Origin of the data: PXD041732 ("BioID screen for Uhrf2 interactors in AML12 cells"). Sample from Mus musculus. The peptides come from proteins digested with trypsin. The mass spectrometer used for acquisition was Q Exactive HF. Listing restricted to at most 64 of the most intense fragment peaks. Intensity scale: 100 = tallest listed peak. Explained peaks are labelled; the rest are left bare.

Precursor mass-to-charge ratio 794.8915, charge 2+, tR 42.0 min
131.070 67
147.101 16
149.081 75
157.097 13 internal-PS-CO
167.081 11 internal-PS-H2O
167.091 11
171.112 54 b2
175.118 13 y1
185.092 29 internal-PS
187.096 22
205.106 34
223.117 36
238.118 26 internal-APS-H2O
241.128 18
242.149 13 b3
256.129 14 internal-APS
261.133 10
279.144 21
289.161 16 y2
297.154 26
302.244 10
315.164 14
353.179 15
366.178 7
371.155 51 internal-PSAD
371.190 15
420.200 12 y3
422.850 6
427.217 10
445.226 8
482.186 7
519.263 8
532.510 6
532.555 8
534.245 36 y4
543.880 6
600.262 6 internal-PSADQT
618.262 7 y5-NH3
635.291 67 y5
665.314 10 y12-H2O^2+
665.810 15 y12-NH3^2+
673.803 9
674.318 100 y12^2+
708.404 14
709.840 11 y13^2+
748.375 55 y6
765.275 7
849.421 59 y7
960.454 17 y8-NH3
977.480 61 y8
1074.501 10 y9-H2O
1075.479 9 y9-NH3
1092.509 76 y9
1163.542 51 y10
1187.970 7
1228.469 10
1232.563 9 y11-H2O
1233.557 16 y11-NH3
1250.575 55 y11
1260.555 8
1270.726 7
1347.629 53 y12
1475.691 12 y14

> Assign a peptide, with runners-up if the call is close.
IGAPSADQTLTNMNR (confident)

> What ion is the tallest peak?
Identity of m/z 674.318: y12^2+ - the last 12 residues (PSADQTLTNMNR), charge 2+.

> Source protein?
E3 ubiquitin-protein ligase UHRF2 (Uhrf2, Q7TMI3), residues 522 to 536.

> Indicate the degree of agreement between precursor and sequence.
The theoretical m/z is 794.8910, which gives an error of +0.6 ppm.

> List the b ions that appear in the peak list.
b2 and b3.